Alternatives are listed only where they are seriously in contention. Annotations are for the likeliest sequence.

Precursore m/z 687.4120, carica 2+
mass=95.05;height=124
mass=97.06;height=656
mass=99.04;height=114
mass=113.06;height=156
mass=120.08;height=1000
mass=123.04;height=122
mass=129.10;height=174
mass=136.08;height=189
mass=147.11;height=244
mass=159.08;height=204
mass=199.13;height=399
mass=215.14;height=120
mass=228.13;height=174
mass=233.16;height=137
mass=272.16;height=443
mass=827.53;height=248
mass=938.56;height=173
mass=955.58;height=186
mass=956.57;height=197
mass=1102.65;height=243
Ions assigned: {"F immonium": 120.08, "y1-H2O": 129.10, "y1": 147.11, "b2": 159.08, "internal NL": 228.13, "b3": 272.16, "y7": 827.53, "y8-NH3": 938.56, "y8": 955.58, "y9": 1102.65}
Rank 1: TGIFQNLINLLK
Chance of being right: 90%
Could also be: -
Modifications: none; Chemical formula: C64H108N16O17; Calculated mass: 1372.8078 Da; Mass error: +1.2 ppm; Intensity explained: 58%; Backbone bonds with an ion: 5 of 11; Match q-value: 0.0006; Protein match: Inner kinetochore subunit CTF19 (CTF19, Q02732); Protein positions: 255-266; Species: Saccharomyces cerevisiae; Precursor neutral mass: 1372.809 Da

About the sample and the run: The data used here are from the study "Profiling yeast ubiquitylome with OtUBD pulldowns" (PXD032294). The origin of the sample is Saccharomyces cerevisiae. Cleavage enzyme: trypsin. Spectrometer: Q Exactive.